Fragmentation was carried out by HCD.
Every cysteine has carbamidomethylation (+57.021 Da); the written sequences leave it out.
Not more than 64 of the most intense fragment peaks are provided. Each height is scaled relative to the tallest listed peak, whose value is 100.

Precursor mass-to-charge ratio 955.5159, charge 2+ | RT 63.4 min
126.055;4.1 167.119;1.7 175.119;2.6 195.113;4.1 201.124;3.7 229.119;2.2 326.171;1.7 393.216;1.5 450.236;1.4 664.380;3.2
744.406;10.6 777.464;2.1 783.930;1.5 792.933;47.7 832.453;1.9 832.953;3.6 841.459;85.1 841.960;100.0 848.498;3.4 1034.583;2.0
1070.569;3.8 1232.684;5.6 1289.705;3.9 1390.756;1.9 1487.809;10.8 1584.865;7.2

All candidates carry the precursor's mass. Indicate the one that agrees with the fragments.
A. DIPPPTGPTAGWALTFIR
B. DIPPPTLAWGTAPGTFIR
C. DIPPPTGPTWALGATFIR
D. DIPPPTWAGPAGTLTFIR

C, peptide DIPPPTGPTWALGATFIR.

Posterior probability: 99%
Marked peaks: 167.119 -> internal-PP-28 | 175.119 -> y(1) | 195.113 -> internal-PP | 201.124 -> a(2) | 229.119 -> b(2) | 326.171 -> b(3) | 393.216 -> internal-PPPT | 450.236 -> internal-PPPTG | 664.380 -> y(6) | 744.406 -> y(14)^2 | 777.464 -> y(7) | 783.930 -> y(15)-18^2 | 792.933 -> y(15)^2 | 832.453 -> y(16)-18^2 | 832.953 -> y(16)-17^2 | 841.459 -> y(16)^2 | 841.960 -> y(16)^2+i | 848.498 -> y(8) | 1034.583 -> y(9) | 1232.684 -> y(11) | 1289.705 -> y(12) | 1390.756 -> y(13) | 1487.809 -> y(14) | 1584.865 -> y(15)